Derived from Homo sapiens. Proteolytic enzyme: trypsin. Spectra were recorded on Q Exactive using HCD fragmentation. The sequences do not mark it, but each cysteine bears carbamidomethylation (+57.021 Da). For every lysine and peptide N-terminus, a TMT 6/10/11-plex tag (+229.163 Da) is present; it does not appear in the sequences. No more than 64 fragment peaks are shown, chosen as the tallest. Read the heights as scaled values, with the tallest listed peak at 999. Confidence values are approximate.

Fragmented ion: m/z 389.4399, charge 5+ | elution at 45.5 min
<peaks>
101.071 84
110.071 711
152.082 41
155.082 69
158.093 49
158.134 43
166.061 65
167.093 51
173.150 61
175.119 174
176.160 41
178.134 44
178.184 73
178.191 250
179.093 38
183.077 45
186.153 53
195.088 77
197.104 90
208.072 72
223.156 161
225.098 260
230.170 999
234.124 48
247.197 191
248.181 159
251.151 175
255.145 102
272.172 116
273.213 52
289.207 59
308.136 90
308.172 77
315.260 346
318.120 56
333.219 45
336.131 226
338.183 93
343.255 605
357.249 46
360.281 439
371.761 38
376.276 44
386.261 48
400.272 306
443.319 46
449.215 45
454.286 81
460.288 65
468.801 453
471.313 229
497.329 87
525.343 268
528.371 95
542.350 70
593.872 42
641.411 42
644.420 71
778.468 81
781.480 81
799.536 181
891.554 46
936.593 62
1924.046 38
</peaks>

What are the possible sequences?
{"LQAQSHLHGIKPR": 0.99}

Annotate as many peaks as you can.
101.071 (imm Q), 110.071 (imm H), 158.093 (y1-NH3), 167.093 (internal HG-CO), 175.119 (y1), 195.088 (internal HG), 197.104 (internal SH-CO), 223.156 (internal HL-CO), 225.098 (internal SH), 230.170 (cleaved tag), 251.151 (internal HL), 255.145 (y2-NH3), 272.172 (y2), 308.172 (internal LHG), 315.260 (a1), 338.183 (internal SHL), 343.255 (b1), 371.761 (y4++), 400.272 (y5++), 443.319 (a2), 454.286 (b2-NH3), 460.288 (y6-NH3++), 468.801 (y6++), 471.313 (b2), 525.343 (y7++), 528.371 (internal GIK), 542.350 (b3), 593.872 (y8++), 799.536 (y5), 936.593 (y6)